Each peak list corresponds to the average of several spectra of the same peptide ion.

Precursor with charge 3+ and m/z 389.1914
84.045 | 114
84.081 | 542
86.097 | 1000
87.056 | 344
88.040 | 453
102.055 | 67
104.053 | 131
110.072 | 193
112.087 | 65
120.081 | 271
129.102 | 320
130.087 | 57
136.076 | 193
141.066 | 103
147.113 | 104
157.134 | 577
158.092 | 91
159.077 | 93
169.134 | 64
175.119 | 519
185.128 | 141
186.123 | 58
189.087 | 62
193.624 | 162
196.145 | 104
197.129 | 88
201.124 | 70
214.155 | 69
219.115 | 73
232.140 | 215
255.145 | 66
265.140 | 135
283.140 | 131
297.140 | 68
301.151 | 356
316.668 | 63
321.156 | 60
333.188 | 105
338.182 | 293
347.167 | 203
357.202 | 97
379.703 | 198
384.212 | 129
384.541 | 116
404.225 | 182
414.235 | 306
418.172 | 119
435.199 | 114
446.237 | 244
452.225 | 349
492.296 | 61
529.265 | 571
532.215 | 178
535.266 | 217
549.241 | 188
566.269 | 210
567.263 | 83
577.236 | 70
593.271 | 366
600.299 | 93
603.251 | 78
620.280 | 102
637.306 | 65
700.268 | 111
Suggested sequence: KGN[Deamidated]LDANNYR (prob. 80%) or KGN[Deamidated]IDANNYR (prob. 15%)
Fragment annotation, assuming the first:
84.045 | 114 [unassigned]
84.081 | 542 [immonium K-NH3]
86.097 | 1000 [immonium L/I]
87.056 | 344 [immonium N]
88.040 | 453 [immonium D]
102.055 | 67 [unassigned]
104.053 | 131 [unassigned]
110.072 | 193 [unassigned]
112.087 | 65 [immonium R-NH3]
120.081 | 271 [unassigned]
129.102 | 320 [unassigned]
130.087 | 57 [unassigned]
136.076 | 193 [immonium Y]
141.066 | 103 [unassigned]
147.113 | 104 [unassigned]
157.134 | 577 [unassigned]
158.092 | 91 [y(1)-NH3]
159.077 | 93 [unassigned]
169.134 | 64 [unassigned]
175.119 | 519 [y(1)]
185.128 | 141 [unassigned]
186.123 | 58 [b(2)]
189.087 | 62 [unassigned]
193.624 | 162 [unassigned]
196.145 | 104 [unassigned]
197.129 | 88 [unassigned]
201.124 | 70 [unassigned]
214.155 | 69 [unassigned]
219.115 | 73 [unassigned]
232.140 | 215 [unassigned]
255.145 | 66 [unassigned]
265.140 | 135 [unassigned]
283.140 | 131 [b(3)-H2O]
297.140 | 68 [unassigned]
301.151 | 356 [b(3)]
316.668 | 63 [unassigned]
321.156 | 60 [y(2)-NH3]
333.188 | 105 [unassigned]
338.182 | 293 [y(2)]
347.167 | 203 [unassigned]
357.202 | 97 [unassigned]
379.703 | 198 [unassigned]
384.212 | 129 [unassigned]
384.541 | 116 [unassigned]
404.225 | 182 [unassigned]
414.235 | 306 [b(4)]
418.172 | 119 [unassigned]
435.199 | 114 [y(3)-NH3]
446.237 | 244 [unassigned]
452.225 | 349 [y(3)]
492.296 | 61 [unassigned]
529.265 | 571 [b(5)]
532.215 | 178 [unassigned]
535.266 | 217 [unassigned]
549.241 | 188 [y(4)-NH3]
566.269 | 210 [y(4)]
567.263 | 83 [y(4) 13C]
577.236 | 70 [unassigned]
593.271 | 366 [unassigned]
600.299 | 93 [b(6)]
603.251 | 78 [unassigned]
620.280 | 102 [y(5)-NH3]
637.306 | 65 [y(5)]
700.268 | 111 [unassigned]

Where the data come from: The specimen is from Escherichia coli. Fragmentation = HCD.